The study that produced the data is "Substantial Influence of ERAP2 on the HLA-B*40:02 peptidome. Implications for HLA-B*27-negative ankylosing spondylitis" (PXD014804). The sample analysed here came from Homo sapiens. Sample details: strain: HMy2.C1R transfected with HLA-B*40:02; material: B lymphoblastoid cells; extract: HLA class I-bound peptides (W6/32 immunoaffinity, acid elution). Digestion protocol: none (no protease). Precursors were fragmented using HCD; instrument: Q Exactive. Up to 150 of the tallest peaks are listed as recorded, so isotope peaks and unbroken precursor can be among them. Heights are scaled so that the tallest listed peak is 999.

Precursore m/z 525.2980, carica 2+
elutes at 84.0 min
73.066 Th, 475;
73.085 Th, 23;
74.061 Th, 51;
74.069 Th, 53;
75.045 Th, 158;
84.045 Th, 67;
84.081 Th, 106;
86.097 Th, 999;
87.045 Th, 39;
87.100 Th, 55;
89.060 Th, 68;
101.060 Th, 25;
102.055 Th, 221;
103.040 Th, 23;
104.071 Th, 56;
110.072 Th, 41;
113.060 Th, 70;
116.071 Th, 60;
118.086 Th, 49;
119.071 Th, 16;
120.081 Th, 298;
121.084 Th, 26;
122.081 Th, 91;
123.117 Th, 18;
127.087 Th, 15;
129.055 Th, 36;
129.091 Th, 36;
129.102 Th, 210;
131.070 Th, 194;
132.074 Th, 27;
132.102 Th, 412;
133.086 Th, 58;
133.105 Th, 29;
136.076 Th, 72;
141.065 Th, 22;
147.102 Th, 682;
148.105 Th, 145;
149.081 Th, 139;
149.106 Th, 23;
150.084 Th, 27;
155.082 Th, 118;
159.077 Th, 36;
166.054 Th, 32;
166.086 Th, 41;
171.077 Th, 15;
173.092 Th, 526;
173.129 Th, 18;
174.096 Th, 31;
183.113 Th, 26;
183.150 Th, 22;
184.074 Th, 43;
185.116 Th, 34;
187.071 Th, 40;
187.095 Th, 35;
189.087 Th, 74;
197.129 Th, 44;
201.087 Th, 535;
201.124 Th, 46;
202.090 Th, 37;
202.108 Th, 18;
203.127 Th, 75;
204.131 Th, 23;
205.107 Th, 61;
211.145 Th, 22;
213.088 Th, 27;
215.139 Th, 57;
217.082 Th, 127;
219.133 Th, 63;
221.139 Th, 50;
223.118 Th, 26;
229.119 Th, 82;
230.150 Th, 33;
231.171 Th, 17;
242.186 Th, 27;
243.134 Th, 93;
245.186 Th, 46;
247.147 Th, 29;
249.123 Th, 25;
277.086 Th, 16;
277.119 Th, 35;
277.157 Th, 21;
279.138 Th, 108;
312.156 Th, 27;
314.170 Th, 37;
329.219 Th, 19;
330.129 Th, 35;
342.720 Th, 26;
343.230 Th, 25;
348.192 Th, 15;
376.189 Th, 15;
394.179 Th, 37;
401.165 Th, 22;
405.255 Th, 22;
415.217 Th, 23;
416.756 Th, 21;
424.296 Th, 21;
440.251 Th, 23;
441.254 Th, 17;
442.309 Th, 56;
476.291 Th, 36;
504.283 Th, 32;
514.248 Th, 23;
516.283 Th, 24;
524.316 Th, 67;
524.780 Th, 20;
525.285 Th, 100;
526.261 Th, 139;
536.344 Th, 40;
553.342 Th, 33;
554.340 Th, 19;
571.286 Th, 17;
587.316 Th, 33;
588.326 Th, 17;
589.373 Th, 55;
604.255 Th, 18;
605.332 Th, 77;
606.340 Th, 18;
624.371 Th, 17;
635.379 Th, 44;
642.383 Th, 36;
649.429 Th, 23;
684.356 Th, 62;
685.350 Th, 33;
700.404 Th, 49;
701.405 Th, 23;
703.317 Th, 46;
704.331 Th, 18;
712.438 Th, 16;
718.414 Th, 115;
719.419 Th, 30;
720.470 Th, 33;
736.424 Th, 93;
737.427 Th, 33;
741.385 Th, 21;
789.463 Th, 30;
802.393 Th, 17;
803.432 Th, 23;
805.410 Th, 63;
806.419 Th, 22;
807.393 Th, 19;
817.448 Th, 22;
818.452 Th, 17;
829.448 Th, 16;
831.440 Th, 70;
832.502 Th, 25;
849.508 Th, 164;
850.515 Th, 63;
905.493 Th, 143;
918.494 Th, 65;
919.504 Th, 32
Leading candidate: AEEALKYLL
Confidence: fair, 75%
Also possible: AELTKVFEI - speculative, 25%
Explained peaks (top candidate): 86.097 [imm(L/I)]; 201.087 [b2]; 173.092 [a2]; 132.102 [y1]; 102.055 [imm(E)]; 849.508 [y7]; 84.081 [imm(K-NH3)]; 136.076 [imm(Y)]; 84.045 [imm(E-H2O)]; 918.494 [b8]; 805.410 [b7]; 850.515 [y7 isotope]; 87.100 [imm(L/I) isotope]; 245.186 [y2]; 536.344 [y4]; 202.090 [b2 isotope]; 314.170 [int(EAL)]; 476.291 [int(ALKY)]; 330.129 [b3]; 720.470 [y6]; 919.504 [b8 isotope]; 174.096 [a2 isotope]; 133.105 [y1 isotope]; 514.248 [b5]; 649.429 [y5]; 401.165 [b4]; 806.419 [b7 isotope]